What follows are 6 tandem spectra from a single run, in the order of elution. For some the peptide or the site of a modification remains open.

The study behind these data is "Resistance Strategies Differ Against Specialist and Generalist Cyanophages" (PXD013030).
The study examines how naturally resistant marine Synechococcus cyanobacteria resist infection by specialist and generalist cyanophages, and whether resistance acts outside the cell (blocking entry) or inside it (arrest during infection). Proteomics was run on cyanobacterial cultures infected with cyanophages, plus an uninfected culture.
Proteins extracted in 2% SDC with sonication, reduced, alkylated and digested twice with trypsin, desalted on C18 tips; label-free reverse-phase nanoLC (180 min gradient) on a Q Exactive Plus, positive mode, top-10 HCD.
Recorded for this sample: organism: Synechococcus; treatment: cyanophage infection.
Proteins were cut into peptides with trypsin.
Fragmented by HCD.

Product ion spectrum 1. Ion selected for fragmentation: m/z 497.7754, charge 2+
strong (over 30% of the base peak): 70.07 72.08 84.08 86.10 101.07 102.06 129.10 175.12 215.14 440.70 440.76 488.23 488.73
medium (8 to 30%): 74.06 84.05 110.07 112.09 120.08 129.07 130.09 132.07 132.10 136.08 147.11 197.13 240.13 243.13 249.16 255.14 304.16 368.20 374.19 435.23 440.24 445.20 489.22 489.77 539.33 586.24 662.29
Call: no reliable match
Neutral mass: 993.536 Da

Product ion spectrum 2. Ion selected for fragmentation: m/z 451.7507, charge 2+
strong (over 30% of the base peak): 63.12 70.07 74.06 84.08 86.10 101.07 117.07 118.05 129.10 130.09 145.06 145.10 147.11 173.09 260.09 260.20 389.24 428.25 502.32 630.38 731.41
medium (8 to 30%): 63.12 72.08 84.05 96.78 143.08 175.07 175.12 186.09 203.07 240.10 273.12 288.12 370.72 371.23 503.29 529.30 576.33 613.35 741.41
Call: ANSQLEIK 0.95
Elemental formula: C38H67N11O14; Matched intensity: 44%; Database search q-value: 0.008; Neutral mass: 901.487 Da; Order not shown by the fragments: A1-N2
What each peak is: 147.11 y_1, 260.20 y_2, 389.24 y_3, 502.32 y_4, 630.38 y_5, 186.09 b_2, 273.12 b_3, 129.10 y_1-H2O, 130.09 y_1-NH3, 371.23 y_3-H2O, 613.35 y_5-NH3, 84.05 Imm-E-H2O, 84.08 Imm-K-NH3, 86.10 Imm-L/I, 101.07 Imm-Q

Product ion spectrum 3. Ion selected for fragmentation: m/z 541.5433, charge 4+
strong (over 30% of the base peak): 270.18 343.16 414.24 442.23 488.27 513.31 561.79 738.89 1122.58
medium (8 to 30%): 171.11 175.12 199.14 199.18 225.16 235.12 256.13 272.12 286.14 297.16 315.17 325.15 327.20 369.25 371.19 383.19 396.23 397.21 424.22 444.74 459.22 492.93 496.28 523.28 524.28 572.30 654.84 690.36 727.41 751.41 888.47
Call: no reliable match
Neutral mass: 2162.144 Da

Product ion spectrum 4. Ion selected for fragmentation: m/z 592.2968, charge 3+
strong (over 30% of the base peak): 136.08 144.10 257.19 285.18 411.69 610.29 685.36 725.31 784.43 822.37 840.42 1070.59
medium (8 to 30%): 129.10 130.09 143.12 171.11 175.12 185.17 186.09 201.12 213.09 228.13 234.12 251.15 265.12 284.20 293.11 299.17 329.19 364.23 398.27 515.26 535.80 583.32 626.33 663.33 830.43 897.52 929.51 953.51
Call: IHLFDVDLPDGNTYR 0.99
Elemental formula: C80H119N21O25; Matched intensity: 41%; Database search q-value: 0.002; Neutral mass: 1773.869 Da; Order not shown by the fragments: I1-H2, F4-D5, V6-D7, P9-D10, G11-Y14
What each peak is: 175.12 y_1, 610.29 y_5, 822.37 y_7, 411.69 y_7++, 251.15 b_2, 364.23 b_3, 626.33 b_5, 840.42 b_7, 953.51 b_8, 213.09 PD internal, 265.12 TY internal, 136.08 Imm-Y

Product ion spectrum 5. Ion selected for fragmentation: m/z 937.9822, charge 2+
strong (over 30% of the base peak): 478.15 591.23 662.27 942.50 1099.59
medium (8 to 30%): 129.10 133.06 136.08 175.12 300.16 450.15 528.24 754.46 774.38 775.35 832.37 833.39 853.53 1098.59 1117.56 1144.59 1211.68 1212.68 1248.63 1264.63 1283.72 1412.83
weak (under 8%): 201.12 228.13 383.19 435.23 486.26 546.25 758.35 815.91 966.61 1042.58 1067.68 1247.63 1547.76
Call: unknown
Neutral mass: 1873.950 Da

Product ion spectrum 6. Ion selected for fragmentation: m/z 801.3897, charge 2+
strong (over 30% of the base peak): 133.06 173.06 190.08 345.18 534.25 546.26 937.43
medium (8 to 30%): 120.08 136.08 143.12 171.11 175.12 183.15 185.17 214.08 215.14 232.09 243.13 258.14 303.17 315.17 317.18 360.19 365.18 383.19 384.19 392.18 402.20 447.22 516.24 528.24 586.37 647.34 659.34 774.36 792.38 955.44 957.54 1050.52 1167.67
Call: not identified
Neutral mass: 1600.765 Da